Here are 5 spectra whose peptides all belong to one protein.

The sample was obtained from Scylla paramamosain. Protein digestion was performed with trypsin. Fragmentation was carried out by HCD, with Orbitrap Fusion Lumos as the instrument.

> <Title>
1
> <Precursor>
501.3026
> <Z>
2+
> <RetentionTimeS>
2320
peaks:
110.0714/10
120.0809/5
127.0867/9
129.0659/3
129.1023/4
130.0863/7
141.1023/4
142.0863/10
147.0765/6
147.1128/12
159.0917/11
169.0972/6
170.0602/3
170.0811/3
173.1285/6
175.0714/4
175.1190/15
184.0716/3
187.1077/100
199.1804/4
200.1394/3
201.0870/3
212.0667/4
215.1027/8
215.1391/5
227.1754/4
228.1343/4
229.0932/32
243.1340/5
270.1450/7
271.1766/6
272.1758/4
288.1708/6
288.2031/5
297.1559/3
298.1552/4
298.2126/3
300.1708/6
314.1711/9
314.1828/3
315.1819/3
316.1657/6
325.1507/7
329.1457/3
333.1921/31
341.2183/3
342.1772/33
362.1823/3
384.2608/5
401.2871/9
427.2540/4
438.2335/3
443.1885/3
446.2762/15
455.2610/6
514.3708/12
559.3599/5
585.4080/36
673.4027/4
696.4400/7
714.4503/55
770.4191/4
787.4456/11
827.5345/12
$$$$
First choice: SSIEAILIR
Match confidence: almost certain
Not ruled out: -
Peak identities:
147.08: a2
175.07: b2
175.12: y1
270.15: b3-H2O
271.18: y2-NH3
288.20: y2
298.21: internal AIL
314.17: internal IEA
384.26: y3-NH3
401.29: y3
427.25: internal IEAI
514.37: y4
585.41: y5
696.44: y6-H2O
714.45: y6
827.53: y7

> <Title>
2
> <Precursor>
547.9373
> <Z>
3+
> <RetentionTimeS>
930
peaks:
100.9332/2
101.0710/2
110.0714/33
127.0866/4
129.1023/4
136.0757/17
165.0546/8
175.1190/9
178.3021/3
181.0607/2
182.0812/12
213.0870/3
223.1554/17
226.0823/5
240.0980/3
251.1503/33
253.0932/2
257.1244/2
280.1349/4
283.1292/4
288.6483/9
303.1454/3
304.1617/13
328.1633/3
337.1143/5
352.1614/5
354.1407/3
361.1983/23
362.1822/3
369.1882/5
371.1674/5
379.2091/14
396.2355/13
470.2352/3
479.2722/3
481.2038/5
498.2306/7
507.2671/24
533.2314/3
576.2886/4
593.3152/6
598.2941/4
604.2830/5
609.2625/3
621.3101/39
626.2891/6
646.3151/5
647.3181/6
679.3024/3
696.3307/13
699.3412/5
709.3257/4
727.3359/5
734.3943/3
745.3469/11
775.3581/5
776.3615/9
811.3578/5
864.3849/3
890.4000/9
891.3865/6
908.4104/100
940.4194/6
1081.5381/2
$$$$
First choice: HLQQNIPDREQTY
Match confidence: almost certain
Not ruled out: -
Peak identities:
101.07: imm. Q
110.07: imm. H
136.08: imm. Y
182.08: y1
213.09: internal PD
223.16: a2
251.15: b2
257.12: internal QQ
283.13: y2
361.20: b3-H2O
362.18: b3-NH3
369.19: internal PDR
371.17: internal QQN
379.21: b3
479.27: a4
498.23: internal PDRE
507.27: b4
593.32: a5
604.28: b5-NH3
621.31: b5
626.29: internal PDREQ
679.30: y5-NH3
696.33: y5
727.34: internal PDREQT
734.39: b6
811.36: y6
890.40: y7-H2O
891.39: y7-NH3
908.41: y7

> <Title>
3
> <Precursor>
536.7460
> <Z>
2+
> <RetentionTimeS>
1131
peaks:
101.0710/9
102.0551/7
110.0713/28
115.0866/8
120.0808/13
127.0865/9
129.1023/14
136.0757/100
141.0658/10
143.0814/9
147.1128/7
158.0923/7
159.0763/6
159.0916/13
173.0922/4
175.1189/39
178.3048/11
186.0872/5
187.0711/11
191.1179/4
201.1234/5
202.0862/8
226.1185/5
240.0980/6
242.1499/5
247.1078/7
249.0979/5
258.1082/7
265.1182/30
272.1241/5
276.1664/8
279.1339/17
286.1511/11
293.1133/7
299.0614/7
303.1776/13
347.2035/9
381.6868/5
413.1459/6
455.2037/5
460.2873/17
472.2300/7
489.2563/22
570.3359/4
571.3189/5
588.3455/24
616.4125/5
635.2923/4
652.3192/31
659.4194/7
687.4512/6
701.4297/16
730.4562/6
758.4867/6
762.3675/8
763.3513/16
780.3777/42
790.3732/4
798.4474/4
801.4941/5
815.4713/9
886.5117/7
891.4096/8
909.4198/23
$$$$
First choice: YEQYWQR
Match confidence: almost certain
Not ruled out: -
Peak identities:
101.07: imm. Q
102.06: imm. E
136.08: imm. Y
158.09: y1-NH3
159.09: imm. W
175.12: y1
240.10: internal EQ-H2O
258.11: internal EQ
265.12: a2
286.15: y2-NH3
293.11: b2
303.18: y2
472.23: y3-NH3
489.26: y3
635.29: y4-NH3
652.32: y4
763.35: y5-NH3
780.38: y5
891.41: y6-H2O
909.42: y6

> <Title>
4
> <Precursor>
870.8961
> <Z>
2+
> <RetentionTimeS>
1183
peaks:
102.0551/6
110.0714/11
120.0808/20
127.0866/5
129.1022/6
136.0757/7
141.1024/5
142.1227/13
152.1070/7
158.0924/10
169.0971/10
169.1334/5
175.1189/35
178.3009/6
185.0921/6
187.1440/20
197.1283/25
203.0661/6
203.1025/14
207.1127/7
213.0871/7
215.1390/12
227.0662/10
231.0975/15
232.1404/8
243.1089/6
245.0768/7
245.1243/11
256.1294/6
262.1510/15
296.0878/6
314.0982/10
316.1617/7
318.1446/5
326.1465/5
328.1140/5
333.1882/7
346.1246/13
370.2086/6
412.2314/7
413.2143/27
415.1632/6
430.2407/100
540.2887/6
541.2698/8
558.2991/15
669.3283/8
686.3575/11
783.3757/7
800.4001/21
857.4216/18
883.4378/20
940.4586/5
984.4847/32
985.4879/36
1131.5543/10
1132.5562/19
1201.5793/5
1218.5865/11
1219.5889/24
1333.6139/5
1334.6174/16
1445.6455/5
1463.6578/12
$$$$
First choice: LTEDSFTM(ox)NQQPASR
Match confidence: almost certain
Not ruled out: -
Peak identities:
102.06: imm. E
120.08: imm. F
141.10: internal PA-CO
158.09: y1-NH3
169.10: internal PA
175.12: y1
187.14: a2
197.13: b2-H2O
203.07: internal DS
203.10: internal TE-CO
213.09: internal TE-H2O
215.14: b2
227.07: internal ED-H2O
231.10: internal TE
243.11: internal NQ
245.08: internal ED
245.12: y2-NH3
256.13: internal PAS
262.15: y2
316.16: y3-NH3
328.11: internal TED-H2O
333.19: y3
346.12: internal TED
412.23: y4-H2O
413.21: y4-NH3
430.24: y4
540.29: y5-H2O
541.27: y5-NH3
558.30: y5
669.33: y6-NH3
686.36: y6
783.38: y7-NH3
800.40: y7
883.44: y8-CH4SO
984.48: y9-CH4SO
985.49: y9-CH4SO+i
1131.55: y10-CH4SO
1218.59: y11-CH4SO
1333.61: y12-CH4SO

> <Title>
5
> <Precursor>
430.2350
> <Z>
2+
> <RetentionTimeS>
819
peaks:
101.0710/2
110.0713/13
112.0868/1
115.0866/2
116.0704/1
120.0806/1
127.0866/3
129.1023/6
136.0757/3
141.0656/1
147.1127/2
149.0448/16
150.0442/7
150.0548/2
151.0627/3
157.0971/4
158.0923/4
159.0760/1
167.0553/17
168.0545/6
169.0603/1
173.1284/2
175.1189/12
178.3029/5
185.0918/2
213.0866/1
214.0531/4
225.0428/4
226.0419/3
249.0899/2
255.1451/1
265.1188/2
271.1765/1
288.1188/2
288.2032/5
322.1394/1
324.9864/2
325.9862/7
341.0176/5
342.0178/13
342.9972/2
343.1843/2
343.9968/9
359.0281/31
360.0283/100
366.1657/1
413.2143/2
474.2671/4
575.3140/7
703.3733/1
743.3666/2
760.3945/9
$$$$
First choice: VGQTGELR
Match confidence: almost certain
Not ruled out: -
Peak identities:
101.07: imm. Q
112.09: imm. R-NH3
129.10: a2
157.10: b2
158.09: y1-NH3
175.12: y1
271.18: y2-NH3
288.20: y2
343.18: y6-H2O(2+)
474.27: y4
575.31: y5
703.37: y6
743.37: y7-NH3
760.39: y7

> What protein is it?
Basement membrane-specific heparan sulfate proteoglycan core protein (O3P69_003490, A0AAW0UMJ9).